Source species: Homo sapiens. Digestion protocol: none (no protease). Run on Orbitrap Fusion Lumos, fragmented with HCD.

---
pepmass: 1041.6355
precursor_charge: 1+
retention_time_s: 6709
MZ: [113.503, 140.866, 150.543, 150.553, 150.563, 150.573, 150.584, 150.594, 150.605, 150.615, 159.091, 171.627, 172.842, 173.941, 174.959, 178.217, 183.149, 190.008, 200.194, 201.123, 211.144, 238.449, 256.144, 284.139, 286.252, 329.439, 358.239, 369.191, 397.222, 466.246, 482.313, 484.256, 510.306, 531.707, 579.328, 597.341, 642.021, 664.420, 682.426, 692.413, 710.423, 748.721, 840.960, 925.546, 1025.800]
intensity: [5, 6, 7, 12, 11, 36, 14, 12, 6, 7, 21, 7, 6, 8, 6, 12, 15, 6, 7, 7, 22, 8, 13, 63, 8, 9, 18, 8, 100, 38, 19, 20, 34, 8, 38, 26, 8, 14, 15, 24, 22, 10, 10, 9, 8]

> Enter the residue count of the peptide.
9 amino acid residues.

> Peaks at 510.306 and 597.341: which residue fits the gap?
A gap of 87.035 fits serine (S), residue mass 87.032.

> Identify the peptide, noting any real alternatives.
LPWISILTV (99%)

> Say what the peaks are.
imm W at 159.091, a2+ at 183.149, y2-H2O+ at 201.123, b2+ at 211.144, b3+ at 397.222, a4+ at 482.313, int PWIS at 484.256, b4+ at 510.306, b5-H2O+ at 579.328, b5+ at 597.341, a6+ at 682.426, b6-H2O+ at 692.413, b6+ at 710.423

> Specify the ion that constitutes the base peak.
The ion observed at m/z 397.222 is b3+. It represents the first 3 residues (LPW), charge 1+.

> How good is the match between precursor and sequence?
That is an error of +1.2 ppm, since the calculated m/z is 1041.6343.

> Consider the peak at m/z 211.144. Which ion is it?
The peak at m/z 211.144 comes from b2+, that is, the first 2 residues (LP), charge 1+.

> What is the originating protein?
Lathosterol oxidase (SC5D, O75845), residues 84 to 92.